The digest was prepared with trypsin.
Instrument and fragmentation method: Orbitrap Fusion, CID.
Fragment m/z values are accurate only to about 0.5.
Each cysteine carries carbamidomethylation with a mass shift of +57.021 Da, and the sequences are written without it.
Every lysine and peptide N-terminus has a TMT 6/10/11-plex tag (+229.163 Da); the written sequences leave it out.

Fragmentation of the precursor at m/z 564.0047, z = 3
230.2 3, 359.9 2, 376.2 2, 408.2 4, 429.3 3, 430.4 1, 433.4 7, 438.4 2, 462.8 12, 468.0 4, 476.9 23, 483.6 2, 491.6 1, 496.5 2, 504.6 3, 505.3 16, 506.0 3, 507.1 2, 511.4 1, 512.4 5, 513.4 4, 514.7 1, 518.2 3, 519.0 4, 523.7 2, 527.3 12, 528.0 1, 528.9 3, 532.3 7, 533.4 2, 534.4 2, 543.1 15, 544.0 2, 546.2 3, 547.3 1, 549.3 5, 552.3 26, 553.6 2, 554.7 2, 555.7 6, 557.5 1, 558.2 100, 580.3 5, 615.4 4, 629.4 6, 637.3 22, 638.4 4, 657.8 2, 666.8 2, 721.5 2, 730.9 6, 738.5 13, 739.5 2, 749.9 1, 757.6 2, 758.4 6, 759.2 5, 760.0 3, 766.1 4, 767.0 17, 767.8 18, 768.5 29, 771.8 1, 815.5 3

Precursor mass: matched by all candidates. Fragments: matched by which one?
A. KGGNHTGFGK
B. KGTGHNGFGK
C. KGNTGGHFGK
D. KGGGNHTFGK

The peptide is KGGNHTGFGK (A). Counting the matched b and y ions gives 15 for A, 10 for B, 10 for C and 10 for D.

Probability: 99%
What each peak is: 433.4 = y2; 476.9 = b5(2+); 527.3 = b6(2+); 552.3 = y9(2+); 558.2 = p-H2O(3+); 580.3 = y3; 629.4 = b8(2+); 637.3 = y4; 638.4 = y4 iso1; 738.5 = y5; 739.5 = y5 iso1; 815.5 = b4